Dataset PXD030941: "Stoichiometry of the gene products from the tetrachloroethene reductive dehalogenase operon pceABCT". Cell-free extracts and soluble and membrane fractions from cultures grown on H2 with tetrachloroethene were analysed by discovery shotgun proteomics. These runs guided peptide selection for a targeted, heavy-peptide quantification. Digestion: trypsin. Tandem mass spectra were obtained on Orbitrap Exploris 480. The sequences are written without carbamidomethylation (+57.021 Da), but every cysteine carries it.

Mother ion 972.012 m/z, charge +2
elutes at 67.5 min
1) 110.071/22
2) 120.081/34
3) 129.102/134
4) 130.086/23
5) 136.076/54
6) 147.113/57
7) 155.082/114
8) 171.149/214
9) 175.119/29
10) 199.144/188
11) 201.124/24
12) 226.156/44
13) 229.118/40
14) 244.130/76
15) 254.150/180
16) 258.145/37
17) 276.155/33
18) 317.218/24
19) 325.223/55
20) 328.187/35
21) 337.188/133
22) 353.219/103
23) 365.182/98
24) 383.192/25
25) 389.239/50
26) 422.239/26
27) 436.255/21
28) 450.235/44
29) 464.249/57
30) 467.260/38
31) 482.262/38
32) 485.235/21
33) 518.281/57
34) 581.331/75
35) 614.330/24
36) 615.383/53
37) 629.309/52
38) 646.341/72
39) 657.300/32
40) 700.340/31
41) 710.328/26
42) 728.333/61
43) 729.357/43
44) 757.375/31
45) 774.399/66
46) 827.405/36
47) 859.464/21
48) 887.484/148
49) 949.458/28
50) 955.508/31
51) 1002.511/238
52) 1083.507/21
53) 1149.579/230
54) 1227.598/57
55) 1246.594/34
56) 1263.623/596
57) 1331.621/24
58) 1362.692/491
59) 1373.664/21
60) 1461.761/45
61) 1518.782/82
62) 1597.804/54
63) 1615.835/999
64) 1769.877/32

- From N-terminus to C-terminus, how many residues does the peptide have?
  Number of residues: 17.

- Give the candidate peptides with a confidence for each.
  {"VVEPGVVNFDLQQELEK": "99%"}

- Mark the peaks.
  120.081 imm. F, 129.102 y1-H2O, 130.086 y1-NH3, 147.113 y1, 155.082 int. PG, 171.149 a2, 199.144 b2, 201.124 int. VE-CO, 229.118 int. VE, 254.150 int. PGV, 258.145 y2-H2O, 276.155 y2, 328.187 b3, 353.219 int. PGVV, 383.192 int. VEPG, 389.239 y3, 464.249 b5-H2O, 467.260 int. PGVVN, 482.262 b5, 485.235 int. DLQQ, 518.281 y4, 581.331 b6, 614.330 int. PGVVNF, 629.309 y5-NH3, 646.341 y5, 757.375 y6-NH3, 774.399 y6, 887.484 y7, 1002.511 y8, 1149.579 y9, 1246.594 y10-NH3, 1263.623 y10, 1362.692 y11, 1461.761 y12, 1518.782 y13, 1615.835 y14

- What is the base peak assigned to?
  m/z 1615.835 is identified as y14, representing the last 14 residues (PGVVNFDLQQELEK), charge 1+.

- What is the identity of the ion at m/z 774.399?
  The signal at m/z 774.399 corresponds to y6, namely the last 6 residues (QQELEK), charge 1+.